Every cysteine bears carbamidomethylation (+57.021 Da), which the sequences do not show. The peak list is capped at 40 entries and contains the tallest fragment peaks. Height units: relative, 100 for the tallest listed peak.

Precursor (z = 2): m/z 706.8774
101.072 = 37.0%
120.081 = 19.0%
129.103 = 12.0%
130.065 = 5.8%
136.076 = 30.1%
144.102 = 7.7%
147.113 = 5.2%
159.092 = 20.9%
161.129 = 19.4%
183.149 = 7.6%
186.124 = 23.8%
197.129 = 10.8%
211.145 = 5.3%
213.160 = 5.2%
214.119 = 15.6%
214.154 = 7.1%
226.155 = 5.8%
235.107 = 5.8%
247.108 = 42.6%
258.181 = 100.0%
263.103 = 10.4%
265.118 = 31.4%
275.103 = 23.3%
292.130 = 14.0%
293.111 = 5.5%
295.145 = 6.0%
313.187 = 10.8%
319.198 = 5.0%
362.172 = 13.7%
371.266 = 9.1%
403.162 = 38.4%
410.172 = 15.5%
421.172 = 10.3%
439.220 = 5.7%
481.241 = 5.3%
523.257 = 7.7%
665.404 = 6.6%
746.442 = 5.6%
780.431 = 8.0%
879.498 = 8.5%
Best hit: no confident match

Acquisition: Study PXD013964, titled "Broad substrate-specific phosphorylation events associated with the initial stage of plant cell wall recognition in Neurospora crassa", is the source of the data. Sample organism: Neurospora crassa. The sample: strain: FGSC 2489; genotype: wild type; medium: Vogel's salts, pre-grown on 2% sucrose; treatment: D-galacturonic acid + L-rhamnose; dose: 1 mM each; time: 2 minute. Proteolytic enzyme: trypsin. Instrument = Q Exactive.